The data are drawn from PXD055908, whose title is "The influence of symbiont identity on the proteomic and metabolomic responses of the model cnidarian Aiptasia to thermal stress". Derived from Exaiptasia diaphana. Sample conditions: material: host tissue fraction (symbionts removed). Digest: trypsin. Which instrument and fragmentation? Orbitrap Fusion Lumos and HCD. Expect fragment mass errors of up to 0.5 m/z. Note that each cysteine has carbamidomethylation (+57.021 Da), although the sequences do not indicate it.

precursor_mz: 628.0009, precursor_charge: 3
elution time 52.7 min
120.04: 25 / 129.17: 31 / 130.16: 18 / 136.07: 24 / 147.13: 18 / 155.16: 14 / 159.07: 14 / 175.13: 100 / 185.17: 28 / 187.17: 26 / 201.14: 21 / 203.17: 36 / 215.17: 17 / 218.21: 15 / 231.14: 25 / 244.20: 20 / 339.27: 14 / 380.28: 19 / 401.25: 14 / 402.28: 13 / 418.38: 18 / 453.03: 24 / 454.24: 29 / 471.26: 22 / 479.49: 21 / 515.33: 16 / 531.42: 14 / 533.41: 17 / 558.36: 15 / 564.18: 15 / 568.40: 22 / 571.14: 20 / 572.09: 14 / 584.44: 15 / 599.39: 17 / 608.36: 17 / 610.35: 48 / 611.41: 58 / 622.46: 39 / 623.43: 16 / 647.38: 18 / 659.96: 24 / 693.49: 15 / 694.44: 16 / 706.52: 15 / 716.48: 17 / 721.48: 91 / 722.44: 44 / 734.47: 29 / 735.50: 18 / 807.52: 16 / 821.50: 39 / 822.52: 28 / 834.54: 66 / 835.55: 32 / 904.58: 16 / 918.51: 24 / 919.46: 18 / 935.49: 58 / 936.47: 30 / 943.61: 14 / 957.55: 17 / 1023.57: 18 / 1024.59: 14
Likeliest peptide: LHELEVLLNSSNDSIAK [99%]
Mods: none
Chemical formula: C81H136N22O29
Precursor mass error: -1.9 ppm
Bonds covered: 11 of 16
Order not fixed by the main ion series: L1-E3, L4-V6, S14-I15
Annotation: 147.13 y1 | 218.21 y2 | 418.38 y4 | 533.41 y5 | 647.38 y6 | 734.47 y7 | 821.50 y8 | 935.49 y9 | 380.28 b3 | 721.48 b6 | 834.54 b7 | 531.42 b9^2+ | 129.17 y1-H2O | 515.33 y5-H2O | 716.48 y7-H2O | 918.51 y9-NH3 | 693.49 a6 | 722.44 b6 13C | 735.50 y7 13C | 835.55 b7 13C | 936.47 y9 13C